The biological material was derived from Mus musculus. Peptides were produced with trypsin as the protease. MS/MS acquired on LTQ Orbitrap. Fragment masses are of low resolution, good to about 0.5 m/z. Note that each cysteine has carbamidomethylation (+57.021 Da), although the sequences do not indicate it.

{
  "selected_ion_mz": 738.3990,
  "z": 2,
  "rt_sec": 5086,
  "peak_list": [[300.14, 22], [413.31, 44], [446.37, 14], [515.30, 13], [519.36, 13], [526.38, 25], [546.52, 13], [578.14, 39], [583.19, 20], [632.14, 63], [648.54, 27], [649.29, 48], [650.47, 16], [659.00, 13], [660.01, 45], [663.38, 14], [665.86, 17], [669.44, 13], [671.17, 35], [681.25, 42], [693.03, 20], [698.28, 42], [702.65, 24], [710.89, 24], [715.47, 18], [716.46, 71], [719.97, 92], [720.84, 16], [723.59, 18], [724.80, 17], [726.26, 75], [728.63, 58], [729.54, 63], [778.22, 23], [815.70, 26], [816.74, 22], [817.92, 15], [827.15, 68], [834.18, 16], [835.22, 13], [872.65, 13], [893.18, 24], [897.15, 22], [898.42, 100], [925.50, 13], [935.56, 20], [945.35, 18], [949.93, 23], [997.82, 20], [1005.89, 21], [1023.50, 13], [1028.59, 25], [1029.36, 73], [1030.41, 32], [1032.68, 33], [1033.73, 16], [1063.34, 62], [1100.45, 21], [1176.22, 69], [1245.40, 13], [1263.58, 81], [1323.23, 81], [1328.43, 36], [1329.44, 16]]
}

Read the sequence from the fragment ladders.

In neutral form, the 2+ precursor at m/z 738.3990 has a mass of 1474.783 Da.

y fragments, read from the C-terminus, starting with one water and one proton (19.018):
y(n) 300.14: +281.12 = an open gap
y(n) 413.31: +113.17 = L/I
y(n) 526.38: +113.07 = L/I
y(n) 583.19: +56.81 = G
y(n) 698.28: +115.09 = D
y(n) 827.15: +128.87 = E
y(n) 898.42: +71.27 = A
y(n) 1029.36: +130.94 = M
y(n) 1100.45: +71.09 = A
y(n) 1263.58: +163.13 = Y
The gap from the last y ion to the whole peptide (MH+) is 212.21, which corresponds to a gap that could be D + P, or L/I + V

The b-ion series, read from the N-terminus, with a start of 1.007 (one proton):
b(n) 578.14: +577.13 = an open gap
b(n) 649.29: +71.15 = A
b(n) 778.22: +128.93 = E
b(n) 893.18: +114.96 = D
b(n) 1063.34: +170.16 = a gap that could be A + V, or G + L/I
Last b ion to MH+ minus water: 394.44 = an open gap

Combined: {212.21}YAMAEDGLL{281.12}. These steps give only the mass of each gap. I and L are not distinguished.

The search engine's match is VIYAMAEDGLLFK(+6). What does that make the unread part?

The gap of 212.21 is VI, calculated 212.152.
The gap of 281.12 is FK(+6), calculated 281.184.
Its calculated mass is 1474.784 Da, and the precursor gives 1474.783.

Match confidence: almost certain, 99%
Ion assignments: {"300.14": "y2", "413.31": "y3", "515.30": "y9(2+)", "526.38": "y4", "578.14": "b5", "583.19": "y5", "632.14": "y11(2+)", "649.29": "b6", "650.47": "b6+i", "698.28": "y6", "729.54": "prec-18(2+)", "778.22": "b7", "827.15": "y7", "893.18": "b8", "898.42": "y8", "1029.36": "y9", "1030.41": "y9+i", "1063.34": "b10", "1100.45": "y10", "1245.40": "y11-18", "1263.58": "y11"}